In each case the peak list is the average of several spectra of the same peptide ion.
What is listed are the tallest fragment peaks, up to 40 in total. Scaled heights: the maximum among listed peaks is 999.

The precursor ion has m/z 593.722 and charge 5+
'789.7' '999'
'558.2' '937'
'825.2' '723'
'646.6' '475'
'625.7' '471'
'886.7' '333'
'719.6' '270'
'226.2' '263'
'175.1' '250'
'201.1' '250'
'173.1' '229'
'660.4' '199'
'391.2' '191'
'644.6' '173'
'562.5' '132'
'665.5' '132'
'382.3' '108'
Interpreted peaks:
175.1: y1 +R
646.6: y11++
789.7: y14++ +GQT
825.2: y15++ +A
625.7: y17+++ +PQ
644.6: y18+++ +G
886.7: b18++
719.6: y20-H2O+++
660.4: b7-H2O
Peptide call: ASSLTFAIQDGPQAGQTVAHVHIHLIPR
Reliability: weak

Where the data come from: The sample derives from Zea mays. Tandem mass spectra were obtained by HCD. Fragment masses are of low resolution, good to about 0.5 m/z.